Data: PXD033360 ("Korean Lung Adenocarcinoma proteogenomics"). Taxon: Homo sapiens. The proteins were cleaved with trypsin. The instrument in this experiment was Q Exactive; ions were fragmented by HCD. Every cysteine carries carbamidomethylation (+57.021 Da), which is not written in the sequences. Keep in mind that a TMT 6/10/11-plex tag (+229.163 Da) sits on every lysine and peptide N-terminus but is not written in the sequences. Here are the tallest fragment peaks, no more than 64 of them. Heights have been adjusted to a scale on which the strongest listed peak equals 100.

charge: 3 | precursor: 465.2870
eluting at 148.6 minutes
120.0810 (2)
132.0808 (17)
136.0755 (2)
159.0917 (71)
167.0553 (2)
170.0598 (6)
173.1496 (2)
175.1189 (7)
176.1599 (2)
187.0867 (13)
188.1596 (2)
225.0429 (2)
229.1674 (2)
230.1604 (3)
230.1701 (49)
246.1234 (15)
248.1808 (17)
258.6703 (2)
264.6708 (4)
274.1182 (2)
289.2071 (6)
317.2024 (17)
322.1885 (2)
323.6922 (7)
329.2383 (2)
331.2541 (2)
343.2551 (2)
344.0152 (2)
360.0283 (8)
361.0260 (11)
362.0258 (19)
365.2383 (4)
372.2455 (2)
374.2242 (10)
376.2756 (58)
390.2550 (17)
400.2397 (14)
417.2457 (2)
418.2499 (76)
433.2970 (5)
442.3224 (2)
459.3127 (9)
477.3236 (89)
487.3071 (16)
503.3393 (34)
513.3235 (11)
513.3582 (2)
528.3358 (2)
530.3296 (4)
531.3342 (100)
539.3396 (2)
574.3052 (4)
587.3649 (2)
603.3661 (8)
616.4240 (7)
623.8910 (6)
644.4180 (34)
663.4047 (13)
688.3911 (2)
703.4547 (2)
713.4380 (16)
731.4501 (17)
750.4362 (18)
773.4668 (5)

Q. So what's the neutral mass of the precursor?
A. 1392.839 Da, the result of (m/z minus 1.00728) times 3.

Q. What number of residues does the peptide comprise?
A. The peptide has 8 residues.

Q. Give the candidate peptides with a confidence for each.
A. STLISWTK
Confidence: 99%

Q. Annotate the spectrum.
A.
531.33	b3
477.32	y2
418.25	b2
159.09	W immonium
376.28	y1
230.17	intact tag
503.34	a3
644.42	b4
750.44	y4
390.26	a2
317.20	b1
731.45	b5
713.44	b5-H2O
246.12	int. SW-CO
400.24	b2-H2O
663.40	y3
513.32	b3-H2O
459.31	y2-H2O
616.42	a4
323.69	y3-NH3 2+
289.21	a1
230.16	y2-H2O 2+
703.45	a5
274.12	int. SW

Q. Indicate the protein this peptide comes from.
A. Hexokinase-3 (HK3, P52790), residues 179 to 186.